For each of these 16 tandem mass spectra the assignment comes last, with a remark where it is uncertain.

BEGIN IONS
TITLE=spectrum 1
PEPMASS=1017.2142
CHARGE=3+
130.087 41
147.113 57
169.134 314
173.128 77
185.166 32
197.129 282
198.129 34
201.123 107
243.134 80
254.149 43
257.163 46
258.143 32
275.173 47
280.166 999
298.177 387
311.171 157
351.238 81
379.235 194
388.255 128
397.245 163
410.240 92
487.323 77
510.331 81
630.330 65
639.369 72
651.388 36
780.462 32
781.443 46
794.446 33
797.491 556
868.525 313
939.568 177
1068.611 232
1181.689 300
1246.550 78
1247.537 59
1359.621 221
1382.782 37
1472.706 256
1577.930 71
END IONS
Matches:
  IGMTQVFAEN[Ammonia-loss]GDLIPVTVIEAAPNVVLQK, 0.35
Measured neutral mass: 3048.621 Da
Peaks accounted for:
y1: 147.113
y2: 275.173
y3: 388.255
y4: 487.323
y7: 797.491
y8: 868.525
y9: 939.568
y10: 1068.611
y11: 1181.689
y15: 1577.930
b6: 630.330
b12: 1246.550
b13: 1359.621
b14: 1472.706
y1-NH3: 130.087
y2-H2O: 257.163
y2-NH3: 258.143
y7-NH3: 780.462
int. PV-CO: 169.134
int. VT-CO: 173.128
int. PV: 197.129
int. VT: 201.123
int. IE: 243.134
int. PVT-H2O: 280.166
int. PVT: 298.177
int. PNV: 311.171
int. PVTV: 397.245
int. PNVV: 410.240
int. PVTVI: 510.331
int. PVTVIE: 639.369
int. PNVVLQ: 651.388

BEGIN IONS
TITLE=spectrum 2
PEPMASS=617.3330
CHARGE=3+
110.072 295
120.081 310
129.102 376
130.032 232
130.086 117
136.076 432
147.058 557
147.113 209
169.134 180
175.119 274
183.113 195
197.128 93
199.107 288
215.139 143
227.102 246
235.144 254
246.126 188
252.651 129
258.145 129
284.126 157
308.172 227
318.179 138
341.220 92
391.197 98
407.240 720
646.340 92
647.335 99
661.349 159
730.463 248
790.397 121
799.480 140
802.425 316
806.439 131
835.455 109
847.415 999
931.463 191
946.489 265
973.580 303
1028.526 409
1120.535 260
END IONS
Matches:
  HGIVPIIC[+71.0371]VGETLEE[+14.0157]R, 0.35
Measured neutral mass: 1848.977 Da
Peaks accounted for:
y1: 175.119
y2: 318.179
y5: 661.349
y6: 790.397
y7: 847.415
y8: 946.489
y9: 1120.535
b3: 308.172
b4: 407.240
b5++: 252.651
b7: 730.463
imm(H): 110.072

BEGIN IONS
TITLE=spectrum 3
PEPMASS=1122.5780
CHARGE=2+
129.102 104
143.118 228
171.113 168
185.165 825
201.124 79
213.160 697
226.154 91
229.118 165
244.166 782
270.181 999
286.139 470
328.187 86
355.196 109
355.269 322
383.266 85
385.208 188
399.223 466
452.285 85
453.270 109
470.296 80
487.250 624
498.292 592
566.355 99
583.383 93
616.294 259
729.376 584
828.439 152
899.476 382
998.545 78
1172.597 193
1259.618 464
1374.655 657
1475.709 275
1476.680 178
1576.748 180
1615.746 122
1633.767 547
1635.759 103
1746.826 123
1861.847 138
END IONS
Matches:
  VIGIDLGTTN[+0.9840]SC[+71.0371]VAVLEGGEPK, 0.90
Measured neutral mass: 2243.141 Da
Peaks accounted for:
y2: 244.166
y5: 487.250
y6: 616.294
y7: 729.376
y8: 828.439
y9: 899.476
y10: 998.545
y11: 1172.597
y12: 1259.618
y13: 1374.655
y14: 1475.709
y15: 1576.748
y16: 1633.767
b2: 213.160
b3: 270.181
b4: 383.266
b5: 498.292
y1-H2O: 129.102
y2-H2O: 226.154
y3-H2O: 355.196
y16-H2O: 1615.746
a2: 185.165
a4: 355.269
a5: 470.296
int. IG-CO: 143.118
int. IG: 171.113
int. ID-CO: 201.124
int. ID: 229.118
int. GID: 286.139
int. IGID: 399.223

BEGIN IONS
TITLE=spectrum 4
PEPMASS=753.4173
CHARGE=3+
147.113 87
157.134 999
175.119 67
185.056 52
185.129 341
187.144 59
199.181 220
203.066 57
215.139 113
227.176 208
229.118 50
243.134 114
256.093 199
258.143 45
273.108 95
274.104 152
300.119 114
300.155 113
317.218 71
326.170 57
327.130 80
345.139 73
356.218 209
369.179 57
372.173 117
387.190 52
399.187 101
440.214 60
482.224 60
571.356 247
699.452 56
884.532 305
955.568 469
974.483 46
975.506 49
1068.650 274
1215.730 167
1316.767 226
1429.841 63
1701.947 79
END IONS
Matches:
  AIDSAVE[Methyl]ELTFIAGQKPVVTR, 0.45
  AIDSAVEE[Methyl]LTFIAGQKPVVTR, 0.45
These differ only in where the modification sits.
Measured neutral mass: 2257.230 Da
Peaks accounted for, taking the likeliest candidate:
y1: 175.119
y5: 571.356
y6: 699.452
y8: 884.532
y9: 955.568
y10: 1068.650
y11: 1215.730
y12: 1316.767
y13: 1429.841
y15: 1701.947
b2: 185.129
b3: 300.155
b4: 387.190
b4-H2O: 369.179
b5-H2O: 440.214
a2: 157.134
int. DS-H2O: 185.056
int. LT-CO: 187.144
int. DS: 203.066
int. LT: 215.139
int. ID: 229.118
int. VE[Methyl]: 243.134
int. DSA-H2O: 256.093
int. SAV: 258.143
int. E[Methyl]E: 273.108
int. DSA: 274.104

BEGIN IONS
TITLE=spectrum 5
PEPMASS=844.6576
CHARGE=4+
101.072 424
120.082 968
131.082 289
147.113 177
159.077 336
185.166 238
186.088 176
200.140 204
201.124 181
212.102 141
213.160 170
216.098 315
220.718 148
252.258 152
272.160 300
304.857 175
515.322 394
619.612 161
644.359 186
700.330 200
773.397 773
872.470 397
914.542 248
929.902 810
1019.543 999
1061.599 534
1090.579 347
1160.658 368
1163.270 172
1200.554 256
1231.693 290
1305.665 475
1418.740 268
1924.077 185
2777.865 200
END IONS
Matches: no confident match
Measured neutral mass: 3374.601 Da

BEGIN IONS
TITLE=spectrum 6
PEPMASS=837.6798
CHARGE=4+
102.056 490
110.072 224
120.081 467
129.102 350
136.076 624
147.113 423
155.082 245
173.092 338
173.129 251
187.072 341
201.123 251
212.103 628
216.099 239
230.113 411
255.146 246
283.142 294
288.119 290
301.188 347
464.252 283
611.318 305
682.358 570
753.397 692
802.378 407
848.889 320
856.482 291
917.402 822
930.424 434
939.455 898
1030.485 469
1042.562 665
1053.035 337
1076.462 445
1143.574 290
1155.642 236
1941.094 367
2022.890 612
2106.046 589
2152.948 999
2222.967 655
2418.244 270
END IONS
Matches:
  AGTATDATIQSLLPHLE[Methyl]KDDILIDGGNTYYK, 0.20
  AGTATDATIQSLLPHLEKD[Methyl]DILIDGGNTYYK, 0.10
  AGTATDATIQSLLPHLEKDD[Methyl]ILIDGGNTYYK, 0.10
These differ only in where the modification sits.
Measured neutral mass: 3346.690 Da
Peaks accounted for, taking the likeliest candidate:
y1: 147.113
y7: 802.378
y8: 917.402
y9: 1030.485
y10: 1143.574
y18++: 1053.035
y21: 2418.244
b3: 230.113
y1-H2O: 129.102
b3-H2O: 212.103
b4-H2O: 283.142
int. ATD: 288.119
imm(H): 110.072
imm(Y): 136.076

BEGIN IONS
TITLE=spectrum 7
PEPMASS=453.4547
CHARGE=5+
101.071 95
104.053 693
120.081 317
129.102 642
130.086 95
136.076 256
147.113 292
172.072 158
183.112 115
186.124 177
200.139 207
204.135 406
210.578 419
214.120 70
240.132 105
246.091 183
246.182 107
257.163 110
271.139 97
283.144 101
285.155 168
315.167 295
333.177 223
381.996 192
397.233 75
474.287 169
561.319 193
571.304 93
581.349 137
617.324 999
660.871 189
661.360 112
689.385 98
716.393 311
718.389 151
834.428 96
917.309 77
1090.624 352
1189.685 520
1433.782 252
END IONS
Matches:
  RRPRPNVAE[Methyl]VMNIVGNIEGK, 0.35
Measured neutral mass: 2262.237 Da
Peaks accounted for:
y1: 147.113
y2: 204.135
y3: 333.177
y6: 617.324
y7: 716.393
b8++: 474.287
b9: 1090.624
b10: 1189.685
b10+++: 397.233
b11++: 660.871
y1-H2O: 129.102
y1-NH3: 130.086
y2-H2O: 186.124
y3-H2O: 315.167
int. GN: 172.072
int. NV: 214.120
int. MN: 246.091
int. VGN: 271.139
int. NVA: 285.155
imm(M): 104.053

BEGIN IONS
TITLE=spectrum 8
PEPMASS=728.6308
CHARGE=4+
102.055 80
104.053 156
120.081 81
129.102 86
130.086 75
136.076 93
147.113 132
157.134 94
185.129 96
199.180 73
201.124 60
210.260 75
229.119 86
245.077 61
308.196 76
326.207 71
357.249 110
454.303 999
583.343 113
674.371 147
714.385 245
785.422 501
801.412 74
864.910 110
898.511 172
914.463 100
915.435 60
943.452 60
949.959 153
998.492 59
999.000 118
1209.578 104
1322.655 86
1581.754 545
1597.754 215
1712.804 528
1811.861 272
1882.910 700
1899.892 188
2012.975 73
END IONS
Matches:
  SGALRDMVQNHIM[Oxidation]QMVALLAMEPPIK selected as M+2, 0.60
  SGALRDMVQNHIMQM[Oxidation]VALLAMEPPIK selected as M+2, 0.25
These differ only in where the modification sits.
Measured neutral mass: 2910.494 Da (M+2 peak)
Peaks accounted for, taking the likeliest candidate:
y1: 147.113
y3: 357.249
y4: 454.303
y5: 583.343
y6: 714.385
y7: 785.422
y8: 898.511
b11: 1209.578
b12: 1322.655
b14: 1597.754
b17++: 949.959
y1-H2O: 129.102
y1-NH3: 130.086
int. AL-CO: 157.134
int. AL: 185.129
int. PPI: 308.196
imm(E): 102.055
imm(M): 104.053

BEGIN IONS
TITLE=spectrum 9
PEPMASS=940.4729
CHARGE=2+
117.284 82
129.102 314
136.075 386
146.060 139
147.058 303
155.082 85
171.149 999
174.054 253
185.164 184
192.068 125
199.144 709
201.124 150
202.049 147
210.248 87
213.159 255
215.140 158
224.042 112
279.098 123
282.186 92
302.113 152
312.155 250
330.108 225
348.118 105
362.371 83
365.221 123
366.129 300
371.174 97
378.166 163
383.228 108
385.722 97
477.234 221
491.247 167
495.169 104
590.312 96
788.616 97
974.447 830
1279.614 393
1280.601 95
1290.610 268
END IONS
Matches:
  VVYDITSKPPATIEW[Dioxidation]E, 0.40
Measured neutral mass: 1878.931 Da
Peaks accounted for:
y2: 366.129
y3: 495.169
y8: 974.447
y11: 1290.610
b2: 199.144
b4: 477.234
b5: 590.312
y2-H2O: 348.118
a2: 171.149
int. IT: 215.140
int. YD: 279.098
int. VYD: 378.166
int. PATI: 383.228
int. VYDI: 491.247
imm(Y): 136.075

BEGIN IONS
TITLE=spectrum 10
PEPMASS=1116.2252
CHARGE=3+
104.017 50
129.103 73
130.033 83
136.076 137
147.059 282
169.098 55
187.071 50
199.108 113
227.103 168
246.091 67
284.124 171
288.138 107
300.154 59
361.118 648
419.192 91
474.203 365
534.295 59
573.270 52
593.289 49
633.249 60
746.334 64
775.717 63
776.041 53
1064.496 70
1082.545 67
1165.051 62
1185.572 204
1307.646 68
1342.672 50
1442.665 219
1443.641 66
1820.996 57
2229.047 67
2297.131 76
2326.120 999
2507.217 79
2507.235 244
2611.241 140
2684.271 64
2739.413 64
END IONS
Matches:
  FGSGWAWLVVNN[Deamidated]GKLEITSTPNQDSPLTEGK, 0.45
  FGSGWAWLVVN[Deamidated]NGKLEITSTPNQDSPLTEGK, 0.10
Measured neutral mass: 3345.654 Da
Peaks accounted for, taking the likeliest candidate:
y11: 1185.572
y11++: 593.289
y1-H2O: 129.103
y22-NH3: 2326.120

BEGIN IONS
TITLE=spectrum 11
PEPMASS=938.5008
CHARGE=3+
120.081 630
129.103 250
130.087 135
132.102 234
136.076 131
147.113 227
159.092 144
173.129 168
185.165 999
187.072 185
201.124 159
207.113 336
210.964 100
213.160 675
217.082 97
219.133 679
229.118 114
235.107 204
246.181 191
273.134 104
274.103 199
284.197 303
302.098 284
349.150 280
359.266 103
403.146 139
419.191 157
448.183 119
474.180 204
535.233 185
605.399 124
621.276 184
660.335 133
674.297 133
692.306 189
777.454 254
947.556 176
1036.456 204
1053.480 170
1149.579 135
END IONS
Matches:
  VIAFNDIVKGEISFESDGIGDFVIVK selected as M+2, 0.90
Backbone bonds with an ion: 9 of 25
Measured neutral mass: 2812.481 Da (M+2 peak)
Peaks accounted for:
y1: 147.113
y2: 246.181
y3: 359.266
y5: 605.399
y7: 777.454
y9: 947.556
b2: 213.160
b3: 284.197
b6: 660.335
y1-H2O: 129.103
y1-NH3: 130.087
a2: 185.165
int. IS-CO: 173.129
int. GE: 187.072
int. IS: 201.124
int. SF-CO: 207.113
int. ES: 217.082
int. DI: 229.118
int. SF: 235.107
int. GDFV: 419.191
int. AFND: 448.183
imm(F): 120.081

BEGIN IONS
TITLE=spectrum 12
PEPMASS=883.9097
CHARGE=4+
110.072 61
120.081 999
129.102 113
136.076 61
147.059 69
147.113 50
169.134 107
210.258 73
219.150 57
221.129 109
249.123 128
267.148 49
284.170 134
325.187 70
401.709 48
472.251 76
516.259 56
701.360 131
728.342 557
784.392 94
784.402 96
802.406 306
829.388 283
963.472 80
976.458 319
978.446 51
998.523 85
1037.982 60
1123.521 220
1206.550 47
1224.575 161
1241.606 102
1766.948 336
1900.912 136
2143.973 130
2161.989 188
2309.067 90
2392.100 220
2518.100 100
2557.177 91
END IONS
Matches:
  LRSDGTATPVQN[+0.9840]GDRSPFC[+71.0371]SFTFFTPDMTHK, 0.85
Measured neutral mass: 3531.610 Da
Peaks accounted for:
y1: 147.113
y2: 284.170
y4: 516.259
y6: 728.342
y7: 829.388
y8: 976.458
y9: 1123.521
y10: 1224.575
b4: 472.251
b7: 701.360
b8: 802.406
b8++: 401.709
b10: 998.523
b12: 1241.606
b18: 1900.912
b19++: 1037.982
b20: 2161.989
b21: 2309.067
b23: 2557.177
y1-H2O: 129.102
y2-NH3: 267.148
y10-H2O: 1206.550
y21-NH3: 2518.100
b8-H2O: 784.392
b20-H2O: 2143.973
b22-H2O: 2392.100
int. FT-CO: 221.129
int. FT: 249.123
int. PVQ: 325.187
imm(H): 110.072
imm(F): 120.081

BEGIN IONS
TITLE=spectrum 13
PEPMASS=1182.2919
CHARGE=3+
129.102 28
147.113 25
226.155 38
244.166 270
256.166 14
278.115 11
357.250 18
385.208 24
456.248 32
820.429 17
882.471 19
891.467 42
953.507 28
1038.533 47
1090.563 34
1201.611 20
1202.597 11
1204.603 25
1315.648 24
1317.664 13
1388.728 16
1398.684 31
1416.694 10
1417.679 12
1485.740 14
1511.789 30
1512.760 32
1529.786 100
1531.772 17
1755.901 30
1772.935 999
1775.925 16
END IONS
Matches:
  DSDVLLVVGIGGSYLGARAAIEALNHAFYNTLPK, 0.90
Backbone bonds with an ion: 9 of 33
Measured neutral mass: 3543.854 Da
Peaks accounted for:
y1: 147.113
y2: 244.166
y3: 357.250
y7: 882.471
y8: 953.507
y9: 1090.563
y10: 1204.603
y12: 1388.728
b18: 1772.935
y1-H2O: 129.102
y2-H2O: 226.155
b18-NH3: 1755.901
int. VVG: 256.166
int. YN: 278.115
int. AAIE: 385.208

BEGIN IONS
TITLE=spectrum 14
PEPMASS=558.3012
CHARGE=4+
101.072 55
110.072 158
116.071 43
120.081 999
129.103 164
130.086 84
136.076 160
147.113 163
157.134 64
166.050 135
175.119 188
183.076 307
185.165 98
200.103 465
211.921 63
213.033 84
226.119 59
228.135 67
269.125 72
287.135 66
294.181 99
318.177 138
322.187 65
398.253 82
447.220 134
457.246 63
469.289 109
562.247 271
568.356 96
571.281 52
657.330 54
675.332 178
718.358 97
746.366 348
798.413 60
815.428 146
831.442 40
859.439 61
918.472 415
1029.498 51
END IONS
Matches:
  RIQAVDDKVQAFLALDEE[Methyl]R, 0.65
  RIQAVDDKVQAFLALDE[Methyl]ER, 0.20
These differ only in where the modification sits.
Measured neutral mass: 2229.176 Da
Peaks accounted for, taking the likeliest candidate:
y1: 175.119
y2: 318.177
y3: 447.220
y4: 562.247
y5: 675.332
y6: 746.366
b3: 398.253
b4: 469.289
b5: 568.356
b7: 798.413
int. QA: 200.103
int. VQ: 228.135
imm(Q): 101.072
imm(F): 120.081

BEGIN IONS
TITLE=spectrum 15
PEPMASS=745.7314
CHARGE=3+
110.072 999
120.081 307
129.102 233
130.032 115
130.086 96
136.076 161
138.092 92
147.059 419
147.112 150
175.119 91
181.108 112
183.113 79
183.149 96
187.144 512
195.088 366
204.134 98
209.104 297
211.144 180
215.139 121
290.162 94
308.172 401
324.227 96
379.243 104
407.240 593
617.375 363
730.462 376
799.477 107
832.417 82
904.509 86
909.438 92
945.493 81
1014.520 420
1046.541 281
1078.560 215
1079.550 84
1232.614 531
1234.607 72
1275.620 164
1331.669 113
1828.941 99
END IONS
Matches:
  HGIVPIIC[+71.0371]VGETLEE[+14.0157]REAGK, 0.10
  HGIVPIIC[+71.0371]VGETLE[+14.0157]EREAGK, 0.10
  HGIVPIIC[+71.0371]VGETLEERE[+14.0157]AGK, 0.10
  HGIVPIIC[+71.0371]VGETLEER[+14.0157]EAGK, 0.10
These differ only in where the modification sits.
Measured neutral mass: 2234.172 Da
Peaks accounted for, taking the likeliest candidate:
y1: 147.112
y2: 204.134
y3++: 138.092
y7: 832.417
y8: 945.493
y9: 1046.541
y11: 1232.614
y12: 1331.669
y16: 1828.941
b2: 195.088
b3: 308.172
b4: 407.240
b6: 617.375
b7: 730.462
b8: 904.509
y1-H2O: 129.102
y1-NH3: 130.086
b3-H2O: 290.162
a4: 379.243
int. PI-CO: 183.149
int. TL-CO: 187.144
int. PI: 211.144
int. TL: 215.139
int. PII: 324.227
imm(H): 110.072

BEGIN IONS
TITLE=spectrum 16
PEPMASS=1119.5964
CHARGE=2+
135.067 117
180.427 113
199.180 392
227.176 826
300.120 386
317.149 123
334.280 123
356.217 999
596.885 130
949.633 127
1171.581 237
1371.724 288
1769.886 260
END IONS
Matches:
  LLEIPSDVTVTLN[Ammonia-loss]DNNTVAVK, 0.10
  LLEIPSDVTVTLNDN[Ammonia-loss]NTVAVK, 0.10
  LLEIPSDVTVTLNDNN[Ammonia-loss]TVAVK, 0.10
These differ only in where the modification sits.
Measured neutral mass: 2237.178 Da
Peaks accounted for, taking the likeliest candidate:
y11: 1171.581
y13: 1371.724
y17: 1769.886
b2: 227.176
b3: 356.217
a2: 199.180
int. PSD: 300.120

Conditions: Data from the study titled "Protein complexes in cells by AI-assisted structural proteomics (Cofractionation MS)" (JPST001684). The origin of the sample is Bacillus subtilis subsp. subtilis str. 168. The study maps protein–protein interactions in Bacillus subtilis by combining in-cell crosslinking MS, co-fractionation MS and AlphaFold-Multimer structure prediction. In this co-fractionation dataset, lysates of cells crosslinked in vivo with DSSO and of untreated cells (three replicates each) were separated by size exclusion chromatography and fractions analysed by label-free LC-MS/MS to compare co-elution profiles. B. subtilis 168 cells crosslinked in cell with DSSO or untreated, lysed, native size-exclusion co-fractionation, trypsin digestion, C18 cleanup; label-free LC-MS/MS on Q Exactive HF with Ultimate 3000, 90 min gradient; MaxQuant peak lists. Protein digestion was performed with trypsin.